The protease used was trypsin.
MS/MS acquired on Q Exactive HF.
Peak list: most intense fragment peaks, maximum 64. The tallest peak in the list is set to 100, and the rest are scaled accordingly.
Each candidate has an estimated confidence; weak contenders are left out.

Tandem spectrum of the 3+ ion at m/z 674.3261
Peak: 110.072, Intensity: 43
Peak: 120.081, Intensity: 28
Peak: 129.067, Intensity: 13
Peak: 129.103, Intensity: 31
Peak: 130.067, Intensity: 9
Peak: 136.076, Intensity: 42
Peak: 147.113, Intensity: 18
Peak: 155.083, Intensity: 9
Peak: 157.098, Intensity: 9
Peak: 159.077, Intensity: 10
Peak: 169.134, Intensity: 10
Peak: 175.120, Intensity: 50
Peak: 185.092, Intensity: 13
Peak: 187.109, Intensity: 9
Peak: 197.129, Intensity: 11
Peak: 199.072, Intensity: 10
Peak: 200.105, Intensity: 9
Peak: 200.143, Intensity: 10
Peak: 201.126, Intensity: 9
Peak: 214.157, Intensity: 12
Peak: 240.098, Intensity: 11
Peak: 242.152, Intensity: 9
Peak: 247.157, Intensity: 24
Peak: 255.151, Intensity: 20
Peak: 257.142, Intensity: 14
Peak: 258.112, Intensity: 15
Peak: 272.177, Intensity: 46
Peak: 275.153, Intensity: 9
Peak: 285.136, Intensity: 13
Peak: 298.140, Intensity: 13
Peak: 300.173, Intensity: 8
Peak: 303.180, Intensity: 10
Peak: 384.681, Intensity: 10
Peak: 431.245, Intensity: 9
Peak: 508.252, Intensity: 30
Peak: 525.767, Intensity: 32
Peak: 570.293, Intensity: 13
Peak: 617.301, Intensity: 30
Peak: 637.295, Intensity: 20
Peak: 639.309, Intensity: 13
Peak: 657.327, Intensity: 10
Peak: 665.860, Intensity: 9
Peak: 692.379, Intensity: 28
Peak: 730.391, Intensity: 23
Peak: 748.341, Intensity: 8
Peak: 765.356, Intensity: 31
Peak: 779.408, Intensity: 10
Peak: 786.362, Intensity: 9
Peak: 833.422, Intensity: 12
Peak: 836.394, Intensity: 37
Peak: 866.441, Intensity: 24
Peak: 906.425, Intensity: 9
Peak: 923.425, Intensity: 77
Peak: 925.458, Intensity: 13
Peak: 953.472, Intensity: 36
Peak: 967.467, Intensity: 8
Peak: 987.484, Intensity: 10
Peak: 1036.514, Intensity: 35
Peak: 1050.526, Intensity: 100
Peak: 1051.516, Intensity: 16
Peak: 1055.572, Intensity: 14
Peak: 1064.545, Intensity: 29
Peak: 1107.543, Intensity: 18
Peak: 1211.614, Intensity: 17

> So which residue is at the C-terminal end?
Arginine, written R.

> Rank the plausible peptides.
QLAEGASEQALSAQEGFER (prob. 99%)

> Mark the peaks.
mz,ion
175.12,y1 +R
508.25,y4 +GFE
637.30,y5 +E
765.36,y6 +Q
836.39,y7 +A
923.43,y8 +S
1036.51,y9 +L
1107.54,y10 +A
242.15,b2 +QL
570.29,b6
657.33,b7 +S
786.36,b8 +E
639.31,b7-H2O
214.16,a2
240.10,internal-AEG-H2O
258.11,internal-AEG
120.08,imm. F

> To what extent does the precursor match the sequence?
Calculation gives m/z 674.3239, hence an error of +3.3 ppm.

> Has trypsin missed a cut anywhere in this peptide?
None present.

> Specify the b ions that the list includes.
b2, b6, b7 and b8.

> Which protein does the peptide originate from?
Laminin subunit beta-3 (LAMB3, Q13751), residues 1062 to 1080.